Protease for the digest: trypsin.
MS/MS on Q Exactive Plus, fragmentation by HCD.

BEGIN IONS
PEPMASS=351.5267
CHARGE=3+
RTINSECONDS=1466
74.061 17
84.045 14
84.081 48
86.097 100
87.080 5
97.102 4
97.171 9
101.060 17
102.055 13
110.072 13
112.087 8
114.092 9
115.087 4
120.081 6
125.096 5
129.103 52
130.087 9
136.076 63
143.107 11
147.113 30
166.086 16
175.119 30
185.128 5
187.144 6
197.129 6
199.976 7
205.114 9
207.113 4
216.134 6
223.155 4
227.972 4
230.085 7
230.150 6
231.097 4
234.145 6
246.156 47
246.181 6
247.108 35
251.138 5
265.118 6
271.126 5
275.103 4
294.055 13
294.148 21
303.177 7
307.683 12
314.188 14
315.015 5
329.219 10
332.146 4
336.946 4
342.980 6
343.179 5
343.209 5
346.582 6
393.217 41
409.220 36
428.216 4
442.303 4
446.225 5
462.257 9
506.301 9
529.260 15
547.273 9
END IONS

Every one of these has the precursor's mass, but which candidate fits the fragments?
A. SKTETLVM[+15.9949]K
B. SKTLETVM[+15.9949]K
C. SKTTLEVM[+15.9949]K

It is A, SKTETLVM[+15.9949]K.

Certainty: 99%
Identified fragments:
74.06	y1++
84.05	E-H2O immonium
84.08	K-NH3 immonium
86.10	L/I immonium
102.06	E immonium
129.10	y1-H2O
130.09	y1-NH3
147.11	y1
216.13	b2
230.15	y2-CH4SO
294.15	y2
329.22	y3-CH4SO
332.15	int. TET
393.22	y3
428.22	b4-H2O
442.30	y4-CH4SO
446.23	b4
506.30	y4
529.26	b5-H2O
547.27	b5